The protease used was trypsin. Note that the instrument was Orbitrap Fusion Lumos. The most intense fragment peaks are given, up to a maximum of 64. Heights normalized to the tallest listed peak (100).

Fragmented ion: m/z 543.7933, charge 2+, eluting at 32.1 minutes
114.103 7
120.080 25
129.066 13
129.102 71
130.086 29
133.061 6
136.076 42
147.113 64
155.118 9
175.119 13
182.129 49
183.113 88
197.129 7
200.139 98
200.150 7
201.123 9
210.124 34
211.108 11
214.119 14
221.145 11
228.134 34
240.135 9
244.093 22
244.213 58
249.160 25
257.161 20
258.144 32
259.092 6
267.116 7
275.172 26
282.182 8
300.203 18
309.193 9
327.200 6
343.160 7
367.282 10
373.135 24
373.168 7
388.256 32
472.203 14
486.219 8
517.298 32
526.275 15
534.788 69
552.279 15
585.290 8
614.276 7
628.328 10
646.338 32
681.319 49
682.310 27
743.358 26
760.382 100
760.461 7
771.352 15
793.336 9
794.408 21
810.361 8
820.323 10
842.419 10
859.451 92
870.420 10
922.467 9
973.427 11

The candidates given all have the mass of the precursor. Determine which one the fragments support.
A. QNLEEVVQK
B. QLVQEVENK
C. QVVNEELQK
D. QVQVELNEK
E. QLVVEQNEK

C (QVVNEELQK).

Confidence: 99%
Peaks accounted for: 129.102 y1-H2O, 130.086 y1-NH3, 147.113 y1, 200.139 a2, 210.124 b2-H2O, 211.108 b2-NH3, 214.119 int VN, 228.134 b2, 244.093 int NE, 257.161 y2-H2O, 258.144 y2-NH3, 259.092 int EE, 275.172 y2, 309.193 b3-H2O, 327.200 b3, 343.160 int VNE, 373.135 int NEE, 388.256 y3, 472.203 int VNEE, 486.219 int NEEL, 517.298 y4, 534.788 precursor-H2O++, 552.279 b5-H2O, 628.328 y5-H2O, 646.338 y5, 681.319 b6-H2O, 682.310 b6-NH3, 743.358 y6-NH3, 760.382 y6, 794.408 b7-H2O, 842.419 y7-NH3, 859.451 y7, 922.467 b8-H2O